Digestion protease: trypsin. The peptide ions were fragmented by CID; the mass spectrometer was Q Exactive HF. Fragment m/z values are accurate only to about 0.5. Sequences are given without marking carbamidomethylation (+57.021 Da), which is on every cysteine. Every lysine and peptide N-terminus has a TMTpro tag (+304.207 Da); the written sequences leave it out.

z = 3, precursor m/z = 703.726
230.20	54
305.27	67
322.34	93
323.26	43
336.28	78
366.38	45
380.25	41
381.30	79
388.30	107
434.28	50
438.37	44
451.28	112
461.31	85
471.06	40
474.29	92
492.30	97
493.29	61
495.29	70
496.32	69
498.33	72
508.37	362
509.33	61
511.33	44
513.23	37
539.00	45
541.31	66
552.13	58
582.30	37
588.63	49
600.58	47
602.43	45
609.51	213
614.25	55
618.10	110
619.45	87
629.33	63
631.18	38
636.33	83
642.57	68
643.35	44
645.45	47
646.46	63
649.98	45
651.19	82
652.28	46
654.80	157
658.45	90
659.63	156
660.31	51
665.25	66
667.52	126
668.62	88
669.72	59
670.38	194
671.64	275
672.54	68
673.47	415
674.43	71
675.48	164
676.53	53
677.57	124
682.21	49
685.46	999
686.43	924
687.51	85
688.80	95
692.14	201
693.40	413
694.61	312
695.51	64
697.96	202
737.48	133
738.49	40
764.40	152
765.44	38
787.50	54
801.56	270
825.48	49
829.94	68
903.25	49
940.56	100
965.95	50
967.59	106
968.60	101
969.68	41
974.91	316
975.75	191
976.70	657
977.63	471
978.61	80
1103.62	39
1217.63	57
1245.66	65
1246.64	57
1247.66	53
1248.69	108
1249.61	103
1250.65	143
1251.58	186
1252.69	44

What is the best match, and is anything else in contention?
RPSVGSQSNQAGQGK
Reliability: near certain, 99%

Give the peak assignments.
y1 451.28
y2 508.37
y3 636.33
y4 693.40
y5 764.40
y10^2 654.80
b1 461.31
b3 645.45
b8 1103.62
b9 1217.63
b9^2 609.51
b10^2 673.47
b12^2 737.48
b14^2 829.94
y3-NH3 619.45
y4-H2O 675.48
b2-NH3 541.31
b5 or b13^2 801.56
prec-H2O^3 697.96
y2+i 509.33
y4-H2O+i 676.53
y5+i 765.44